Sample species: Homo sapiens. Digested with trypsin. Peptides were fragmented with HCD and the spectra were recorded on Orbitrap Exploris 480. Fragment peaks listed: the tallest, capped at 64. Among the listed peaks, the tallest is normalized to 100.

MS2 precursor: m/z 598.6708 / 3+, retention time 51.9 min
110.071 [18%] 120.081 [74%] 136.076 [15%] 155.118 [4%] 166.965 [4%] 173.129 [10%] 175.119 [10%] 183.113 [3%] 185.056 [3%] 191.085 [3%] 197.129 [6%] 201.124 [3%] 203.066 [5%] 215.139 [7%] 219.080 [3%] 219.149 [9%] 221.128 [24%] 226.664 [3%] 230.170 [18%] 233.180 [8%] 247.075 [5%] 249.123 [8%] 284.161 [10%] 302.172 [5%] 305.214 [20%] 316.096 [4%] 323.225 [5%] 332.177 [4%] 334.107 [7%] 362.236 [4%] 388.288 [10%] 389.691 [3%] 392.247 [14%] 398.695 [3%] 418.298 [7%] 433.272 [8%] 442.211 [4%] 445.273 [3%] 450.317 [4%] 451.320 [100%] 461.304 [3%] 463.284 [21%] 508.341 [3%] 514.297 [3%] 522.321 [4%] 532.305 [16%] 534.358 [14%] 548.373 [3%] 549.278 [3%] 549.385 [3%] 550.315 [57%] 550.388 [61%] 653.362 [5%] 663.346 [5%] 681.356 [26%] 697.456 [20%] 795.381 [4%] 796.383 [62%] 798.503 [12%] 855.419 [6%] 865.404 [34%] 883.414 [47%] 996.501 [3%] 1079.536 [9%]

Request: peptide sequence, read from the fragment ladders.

Charge 3+ and m/z 598.6708 put the neutral mass of the precursor at 1792.991 Da.

y ions in order from the C-terminus, measured from water plus a proton (19.018):
y1 451.320: +432.302 = K(+304.21)
y2 550.388: +99.068 = V
y3 697.456: +147.068 = F
y4 798.503: +101.047 = T
MH+ - last y ion: 995.49 = a gap (residues unknown)

From the N-terminus, the b series, with one proton (1.007) as its origin:
b1 392.247: +391.240 = S with the terminal +304.21
b2 463.284: +71.037 = A
b3 550.315: +87.031 = S
b4 681.356: +131.041 = M
b5 796.383: +115.027 = D
b6 883.414: +87.031 = S
b7 996.501: +113.087 = L/I

Record: peptide [+304.2071]-SASMDSLTFVK[+304.2071], matched; mass 1792.989 Da, calculated. Note that the steps do not separate L from I.

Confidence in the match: almost certain
Fragment annotation:
120.081 Imm-F
173.129 internal SL-CO
183.113 internal SL-H2O
185.056 internal DS-H2O
191.085 internal SM-CO
197.129 internal LT-H2O
201.124 internal SL
203.066 internal DS
215.139 internal LT
219.080 internal SM
221.128 internal TF-CO
247.075 internal MD
249.123 internal TF
284.161 internal SLT-H2O
302.172 internal SLT
305.214 intact tag
316.096 internal SMD-H2O
334.107 internal SMD
392.247 b1
445.273 b2-H2O
451.320 y1
463.284 b2
522.321 a3
532.305 b3-H2O
550.315 b3
550.388 y2
653.362 a4
663.346 b4-H2O
681.356 b4
697.456 y3
796.383 b5
798.503 y4
855.419 a6
865.404 b6-H2O
883.414 b6
996.501 b7
1079.536 b8-H2O